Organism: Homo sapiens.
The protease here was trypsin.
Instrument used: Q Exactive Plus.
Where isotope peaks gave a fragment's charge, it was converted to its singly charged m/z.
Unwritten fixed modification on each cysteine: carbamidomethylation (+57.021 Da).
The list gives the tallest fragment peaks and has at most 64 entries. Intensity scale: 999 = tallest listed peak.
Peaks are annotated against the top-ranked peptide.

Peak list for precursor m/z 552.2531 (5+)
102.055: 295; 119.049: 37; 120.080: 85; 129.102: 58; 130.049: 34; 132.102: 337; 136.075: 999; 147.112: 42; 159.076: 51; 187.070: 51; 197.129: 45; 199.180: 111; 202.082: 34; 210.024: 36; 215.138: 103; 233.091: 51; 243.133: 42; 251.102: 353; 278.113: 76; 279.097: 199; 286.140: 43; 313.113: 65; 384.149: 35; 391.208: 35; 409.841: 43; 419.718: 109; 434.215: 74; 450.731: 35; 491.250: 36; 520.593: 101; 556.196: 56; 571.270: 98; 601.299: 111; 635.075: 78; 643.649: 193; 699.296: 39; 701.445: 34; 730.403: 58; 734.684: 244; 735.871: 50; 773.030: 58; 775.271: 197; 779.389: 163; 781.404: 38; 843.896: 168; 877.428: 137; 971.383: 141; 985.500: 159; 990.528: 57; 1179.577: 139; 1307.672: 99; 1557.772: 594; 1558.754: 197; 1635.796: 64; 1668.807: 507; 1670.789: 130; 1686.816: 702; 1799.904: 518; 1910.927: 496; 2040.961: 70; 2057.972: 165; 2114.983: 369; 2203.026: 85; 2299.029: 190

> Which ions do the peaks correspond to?
102.055 is imm(E), 120.080 is imm(F), 136.075 is imm(Y), 159.076 is int GE-28, 187.070 is int GE, 202.082 is int NS, 215.138 is int EL-28, 243.133 is int EL, 251.102 is a2, 278.113 is int YN, 279.097 is b2, 286.140 is y4^2, 391.208 is y6^2, 419.718 is y7^2, 434.215 is y3, 556.196 is b4, 571.270 is y4, 643.649 is y16^3, 734.684 is y19^3, 735.871 is y12^2, 779.389 is y13^2, 781.404 is y6, 843.896 is y14^2, 985.500 is y8, 1179.577 is y10, 1307.672 is y11, 1557.772 is y13, 1668.807 is y14-18, 1686.816 is y14, 1799.904 is y15, 1910.927 is y16-18, 2040.961 is y17-17, 2057.972 is y17, 2114.983 is y18, 2299.029 is y20-17

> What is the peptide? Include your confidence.
  YDYNSGEELESYKGHFGPIHCVR [99%]